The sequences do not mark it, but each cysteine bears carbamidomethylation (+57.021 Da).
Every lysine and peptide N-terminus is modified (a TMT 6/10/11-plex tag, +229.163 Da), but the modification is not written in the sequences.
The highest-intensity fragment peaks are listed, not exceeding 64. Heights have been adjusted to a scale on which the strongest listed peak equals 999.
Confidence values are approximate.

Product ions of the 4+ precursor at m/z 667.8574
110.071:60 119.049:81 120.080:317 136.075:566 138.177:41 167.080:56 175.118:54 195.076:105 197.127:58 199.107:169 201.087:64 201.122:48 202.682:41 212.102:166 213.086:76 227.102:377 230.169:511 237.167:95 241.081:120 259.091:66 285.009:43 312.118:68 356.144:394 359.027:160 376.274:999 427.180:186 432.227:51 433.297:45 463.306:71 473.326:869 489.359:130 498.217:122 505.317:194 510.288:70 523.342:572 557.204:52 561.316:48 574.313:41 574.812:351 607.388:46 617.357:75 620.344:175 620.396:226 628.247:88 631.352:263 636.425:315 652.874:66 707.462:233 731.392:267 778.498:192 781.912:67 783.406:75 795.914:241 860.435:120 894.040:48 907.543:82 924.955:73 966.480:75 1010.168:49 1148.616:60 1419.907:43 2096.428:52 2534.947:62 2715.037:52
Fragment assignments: 376.274 (y1), 473.326 (y2), 237.167 (y2^2), 620.396 (y3), 432.227 (b2), 510.288 (b5^2), 1148.616 (b6), 574.812 (b6^2), 631.352 (b7^2), 731.392 (b9^2), 795.914 (b10^2), 860.435 (b11^2), 924.955 (b12^2), 966.480 (b13-H2O^2), 120.080 (imm. F), 230.169 (whole tag)
First choice: SDKTEEIAEEEETVFPK
P(correct): 0.99
PTMs: only the fixed ones
Precursor error: -3.5 ppm
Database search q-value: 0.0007
From protein: Nucleolar RNA helicase 2 (DDX21, Q9NR30)
Residues: 38-54
Neutral mass: 2667.400 Da

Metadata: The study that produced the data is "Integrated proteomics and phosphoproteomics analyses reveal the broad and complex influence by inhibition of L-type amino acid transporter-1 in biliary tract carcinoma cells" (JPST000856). Sampled organism(s): Homo sapiens. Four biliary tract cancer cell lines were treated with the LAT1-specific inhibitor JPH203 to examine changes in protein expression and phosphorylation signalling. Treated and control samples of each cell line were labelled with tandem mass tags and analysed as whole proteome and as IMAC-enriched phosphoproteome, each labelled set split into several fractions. Sample conditions: strain: KKU-213; material: biliary tract cancer cells; extract: whole proteome. enzyme=trypsin. The data come from Q Exactive.